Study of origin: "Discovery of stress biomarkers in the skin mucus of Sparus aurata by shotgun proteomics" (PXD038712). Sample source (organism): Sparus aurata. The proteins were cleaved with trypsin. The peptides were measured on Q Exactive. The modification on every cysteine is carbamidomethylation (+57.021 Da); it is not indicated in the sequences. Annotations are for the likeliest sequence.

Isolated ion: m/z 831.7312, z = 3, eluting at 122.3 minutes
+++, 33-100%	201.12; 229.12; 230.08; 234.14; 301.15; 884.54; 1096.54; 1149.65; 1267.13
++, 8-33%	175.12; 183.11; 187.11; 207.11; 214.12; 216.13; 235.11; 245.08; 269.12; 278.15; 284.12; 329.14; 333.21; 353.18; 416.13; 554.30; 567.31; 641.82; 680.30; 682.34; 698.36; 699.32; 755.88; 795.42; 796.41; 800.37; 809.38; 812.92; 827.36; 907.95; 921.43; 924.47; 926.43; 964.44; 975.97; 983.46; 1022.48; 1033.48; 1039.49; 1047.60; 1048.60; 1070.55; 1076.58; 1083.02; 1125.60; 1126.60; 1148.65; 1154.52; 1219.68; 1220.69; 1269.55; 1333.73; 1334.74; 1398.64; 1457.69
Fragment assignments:
234.14: y2
333.21: y3
567.31: y5
682.34: y6
795.42: y7
924.47: y8
1039.49: y9
1154.52: y10
1269.55: y11
699.32: y12++
975.97: y17++
1033.48: y18++
1083.02: y19++
230.08: b3
329.14: b4
680.30: b7
827.36: b8
926.43: b9
983.46: b10
1096.54: b11
216.13: y2-H2O
301.15: a4
Top candidate: GGDVVDHFVGIKDDDELDSFVSK (0.99)
Modifications: none
Chemical formula: C109H165N27O40
Calculated monoisotopic mass: 2492.1707 Da
From protein: Thioredoxin, mitochondrial (TXN2, A0A671YHG0)
Position in protein: 146-168
Organism: Sparus aurata
Order not fixed by the main ion series: G1-D3, S19-F20, S22-K23